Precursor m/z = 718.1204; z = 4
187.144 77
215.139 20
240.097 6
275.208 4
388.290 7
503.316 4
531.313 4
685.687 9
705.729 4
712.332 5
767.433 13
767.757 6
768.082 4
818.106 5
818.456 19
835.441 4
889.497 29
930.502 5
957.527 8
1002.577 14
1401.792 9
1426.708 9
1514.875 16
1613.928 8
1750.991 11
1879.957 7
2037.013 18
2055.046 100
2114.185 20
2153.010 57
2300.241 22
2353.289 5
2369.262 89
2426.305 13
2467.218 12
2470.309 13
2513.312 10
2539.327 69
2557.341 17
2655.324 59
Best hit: TLS(ph)TSGESLYHVLGVDKLATVDDIKK (30%); alternatively TLSTS(ph)GESLYHVLGVDKLATVDDIKK (30%); alternatively TLST(ph)SGESLYHVLGVDKLATVDDIKK (20%); alternatively TLSTSGES(ph)LYHVLGVDKLATVDDIKK (15%)
Too few site-determining ions to place the modification firmly.
From protein: DnaJ homolog subfamily C member 5 (LOC113076448, A0A6P6N773); Observed mass: 2868.452 Da
Annotated peaks (first sequence):
275.208 → y2 +KK
388.290 → y3 +I
503.316 → y4 +D
818.456 → y7 +TVD
889.497 → y8 +A
1002.577 → y9 +L
1401.792 → y13
1514.875 → y14 +L
1613.928 → y15 +V
1750.991 → y16 +H
957.527 → y17++ +Y
2114.185 → y19 +SL
2300.241 → y21 +GE
2655.324 → y24 +S(ph)TS
215.139 → b2 +TL
2153.010 → b20
2369.262 → y22-H2O
2470.309 → y23-H2O
2557.341 → y24-H3PO4
2055.046 → b20-H3PO4
187.144 → a2

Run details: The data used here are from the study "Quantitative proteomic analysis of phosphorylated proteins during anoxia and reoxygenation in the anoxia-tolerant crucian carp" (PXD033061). In terms of species, the sample is from Carassius carassius. The sample: material: brain; extract: phosphopeptides (TiO2 enrichment). The sample was digested using trypsin. Spectrometer: Q Exactive.